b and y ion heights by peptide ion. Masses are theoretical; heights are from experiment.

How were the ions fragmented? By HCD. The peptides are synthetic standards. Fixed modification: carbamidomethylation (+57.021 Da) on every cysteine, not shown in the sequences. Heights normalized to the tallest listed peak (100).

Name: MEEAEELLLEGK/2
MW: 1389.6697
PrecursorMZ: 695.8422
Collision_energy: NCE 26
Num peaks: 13
147.113 19 y1
204.134 33 y2
261.090 97 b2
333.177 28 y3
390.133 39 b3
446.261 31 y4
559.345 26 y5
672.429 27 y6
801.472 44 y7
930.514 54 y8
1001.551 87 y9
1130.594 100 y10
1259.637 22 y11

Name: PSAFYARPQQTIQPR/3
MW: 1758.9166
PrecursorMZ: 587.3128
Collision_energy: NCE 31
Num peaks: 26
175.119 1 y1
185.092 12 b2
256.129 8 b3
272.172 2 y2
397.203 1 b7 2+
400.230 1 y3
403.198 2 b4
484.270 1 y8 2+
509.759 1 b9 2+
513.314 1 y4
562.320 3 y9 2+
566.261 1 b5
573.788 1 b10 2+
597.839 15 y10 2+
614.362 1 y5
624.312 1 b11 2+
679.370 36 y11 2+
742.421 1 y6
744.883 1 b13 2+
752.905 40 y12 2+
788.423 66 y13 2+
793.399 1 b7
793.410 1 b14 2+
831.939 100 y14 2+
870.479 1 y7
967.532 5 y8

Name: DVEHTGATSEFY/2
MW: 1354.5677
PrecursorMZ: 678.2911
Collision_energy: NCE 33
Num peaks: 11
182.081 100 y1
215.103 19 b2
329.150 66 y2
344.145 39 b3
481.204 27 b4
582.252 37 b5
639.273 21 b6
811.358 28 b8
898.390 15 b9
1027.433 77 b10
1174.501 18 b11

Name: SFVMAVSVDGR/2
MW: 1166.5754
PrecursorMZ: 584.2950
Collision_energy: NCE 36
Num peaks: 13
175.119 11 y1
232.140 61 y2
235.108 100 b2
334.176 26 b3
347.167 9 y3
446.236 7 y4
465.217 2 b4
533.268 41 y5
536.254 3 b5
632.336 40 y6
703.373 65 y7
834.414 69 y8
933.482 26 y9

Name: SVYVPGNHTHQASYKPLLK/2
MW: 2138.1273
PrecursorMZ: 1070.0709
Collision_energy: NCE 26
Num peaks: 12
350.171 34 b3
449.239 11 b4
470.334 34 y4
598.429 4 y5
845.955 100 y15 2+
895.489 12 y16 2+
940.476 5 b17 2+
977.021 14 y17 2+
997.018 29 b18 2+
1092.522 3 b10
1669.808 5 b15
1690.902 10 y15

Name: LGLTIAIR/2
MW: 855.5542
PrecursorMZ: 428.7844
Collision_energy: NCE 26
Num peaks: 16
171.113 20 b2
175.119 6 y1
236.666 1 y4 2+
284.197 12 b3
287.190 2 y5 2+
288.203 5 y2
343.732 11 y6 2+
359.240 29 y3
385.245 8 b4
472.324 48 y4
498.329 1 b5
569.366 1 b6
573.372 100 y5
682.450 1 b7
686.456 31 y6
743.477 81 y7

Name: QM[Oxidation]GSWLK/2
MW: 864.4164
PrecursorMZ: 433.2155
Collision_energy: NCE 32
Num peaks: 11
147.113 64 y1
260.197 35 y2
276.101 3 b2
369.186 2 y6 2+
420.155 1 b4
446.276 16 y3
533.308 11 y4
590.330 100 y5
606.234 1 b5
719.318 2 b6
737.365 6 y6

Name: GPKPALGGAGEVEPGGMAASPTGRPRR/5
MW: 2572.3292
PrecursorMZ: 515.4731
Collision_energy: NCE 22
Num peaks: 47
155.081 1 b2
175.119 1 y1
280.503 1 y7 3+
282.679 1 b6 2+
283.176 3 b3
309.514 1 y8 3+
311.190 3 b7 2+
333.193 1 y9 3+
339.700 11 b8 2+
356.872 2 y10 3+
375.219 11 b9 2+
400.552 1 y11 3+
403.730 4 b10 2+
419.560 1 y12 3+
420.252 2 y7 2+
438.567 2 y13 3+
451.266 7 b5
463.768 5 y8 2+
468.251 11 b11 2+
470.918 100 y14 3+
499.286 8 y9 2+
513.932 15 y15 3+
517.785 4 b12 2+
534.805 11 y10 2+
546.955 17 y16 3+
564.350 11 b6
582.306 2 b13 2+
589.969 6 y17 3+
608.976 35 y18 3+
621.372 6 b7
628.836 2 y12 2+
632.655 4 y19 3+
651.662 3 y20 3+
657.346 4 y13 2+
659.344 1 b15 2+
670.669 6 y21 3+
678.393 14 b8
687.854 1 b16 2+
705.873 29 y14 2+
708.364 1 y22 3+
749.430 7 b9
770.394 3 y15 2+
806.452 2 b10
819.928 1 y16 2+
935.495 2 b11
1034.563 1 b12
1163.605 1 b13

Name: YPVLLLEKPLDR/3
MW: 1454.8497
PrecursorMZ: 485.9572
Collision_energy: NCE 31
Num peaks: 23
175.119 20 y1
250.645 27 y4 2+
261.123 13 b2
290.146 3 y2
314.692 6 y5 2+
360.192 4 b3
379.214 4 y6 2+
403.230 8 y3
435.756 22 y7 2+
473.276 3 b4
492.298 37 y8 2+
500.283 100 y4
548.840 77 y9 2+
586.360 5 b5
598.374 66 y10 2+
628.378 28 y5
646.900 77 y11 2+
699.444 2 b6
757.420 35 y6
828.487 2 b7
870.504 32 y7
983.588 18 y8
1096.672 10 y9

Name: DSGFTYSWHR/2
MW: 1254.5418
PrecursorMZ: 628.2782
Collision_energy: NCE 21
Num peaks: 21
175.119 23 y1
203.066 10 b2
260.088 16 b3
312.178 24 y2
374.680 1 y5 2+
407.156 28 b4
425.204 9 y6 2+
498.257 19 y3
498.738 23 y7 2+
508.204 24 b5
527.249 61 y8 2+
570.765 79 y9 2+
585.289 57 y4
671.267 9 b6
748.353 64 y5
758.299 5 b7
849.400 100 y6
944.378 2 b8
996.469 9 y7
1053.490 14 y8
1081.437 14 b9

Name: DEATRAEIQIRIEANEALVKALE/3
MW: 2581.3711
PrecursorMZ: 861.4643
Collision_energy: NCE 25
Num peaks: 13
148.060 8 y1
261.145 5 y2
332.182 4 y3
460.277 29 y4
559.345 8 y5
763.402 7 b13 2+
855.942 4 b15 2+
905.525 3 y16 2+
920.463 12 b16 2+
955.982 29 b17 2+
1012.524 52 b18 2+
1062.058 100 b19 2+
1126.106 13 b20 2+